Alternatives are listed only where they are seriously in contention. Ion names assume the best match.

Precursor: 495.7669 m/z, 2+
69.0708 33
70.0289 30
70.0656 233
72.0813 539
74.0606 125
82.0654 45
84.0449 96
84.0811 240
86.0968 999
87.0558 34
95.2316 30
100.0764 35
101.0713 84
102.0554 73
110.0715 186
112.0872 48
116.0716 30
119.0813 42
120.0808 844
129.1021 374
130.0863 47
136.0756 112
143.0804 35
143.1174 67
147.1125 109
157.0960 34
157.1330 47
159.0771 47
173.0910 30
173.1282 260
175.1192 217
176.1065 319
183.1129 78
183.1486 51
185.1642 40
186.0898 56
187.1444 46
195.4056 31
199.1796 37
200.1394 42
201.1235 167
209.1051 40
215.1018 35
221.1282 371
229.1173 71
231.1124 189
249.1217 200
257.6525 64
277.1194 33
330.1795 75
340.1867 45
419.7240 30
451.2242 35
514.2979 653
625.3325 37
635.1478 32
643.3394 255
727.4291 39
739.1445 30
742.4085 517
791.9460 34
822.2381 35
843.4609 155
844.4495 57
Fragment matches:
70.0656	imm P
72.0813	imm V
74.0606	imm T
84.0449	imm E-H2O
86.0968	imm L/I
102.0554	imm E
112.0872	imm R-NH3
120.0808	imm F
173.1282	internal TV-CO
175.1192	y1
183.1129	internal TV-H2O
201.1235	internal TV
221.1282	a2
229.1173	internal VE
231.1124	b2-H2O
249.1217	b2
257.6525	y4++
330.1795	b3-H2O
340.1867	internal EPL
514.2979	y4
625.3325	y5-H2O
643.3394	y5
742.4085	y6
843.4609	y7
Call: FTVEPLER
Confidence in the match: 98%
Modifications: none
Molecular formula: C45H71N11O14
Monoisotopic mass: 989.5182 Da
Precursor error: +1.1 ppm
Bonds covered: 5 of 7
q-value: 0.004
Protein match: DNA-directed RNA polymerase subunit alpha (rpoA, E6MHJ7)
Taxon: Pseudoramibacter alactolyticus
Stretches of unproven order: P5-E7

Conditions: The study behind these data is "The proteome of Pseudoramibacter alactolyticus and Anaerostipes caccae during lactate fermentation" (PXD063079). Organisms in this study: Anaerostipes caccae and Pseudoramibacter alactolyticus. Sample details: material: cells; time: mid-exponential phase. The proteins had been digested by trypsin. Spectra were recorded on Q Exactive using HCD fragmentation.